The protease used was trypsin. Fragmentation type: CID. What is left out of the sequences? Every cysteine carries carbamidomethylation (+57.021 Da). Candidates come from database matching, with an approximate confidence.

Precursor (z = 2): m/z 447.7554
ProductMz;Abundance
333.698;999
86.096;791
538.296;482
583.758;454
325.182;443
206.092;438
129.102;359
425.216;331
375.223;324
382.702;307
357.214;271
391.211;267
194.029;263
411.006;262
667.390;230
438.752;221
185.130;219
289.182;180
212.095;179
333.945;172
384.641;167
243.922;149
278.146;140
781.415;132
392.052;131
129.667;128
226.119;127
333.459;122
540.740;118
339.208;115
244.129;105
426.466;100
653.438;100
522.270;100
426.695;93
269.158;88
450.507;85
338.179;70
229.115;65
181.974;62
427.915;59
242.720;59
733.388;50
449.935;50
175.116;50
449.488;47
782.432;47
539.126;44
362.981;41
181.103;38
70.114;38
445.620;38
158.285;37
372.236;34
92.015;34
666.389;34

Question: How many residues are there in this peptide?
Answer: A total of 7 residues.

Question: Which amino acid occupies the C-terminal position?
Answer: R, that is, arginine.

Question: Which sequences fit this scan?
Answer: LDKLSYR - firm

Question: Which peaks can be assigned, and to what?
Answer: 333.698 y5 2+; 86.096 Imm-L/I; 538.296 y4; 325.182 y5-NH3 2+; 425.216 y3; 382.702 y6-NH3 2+; 357.214 b3; 391.211 y6 2+; 438.752 prec-H2O 2+; 781.415 y6; 339.208 b3-H2O; 244.129 internal DK; 338.179 y2; 229.115 b2; 175.116 y1; 666.389 y5

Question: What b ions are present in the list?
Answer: b2 and b3.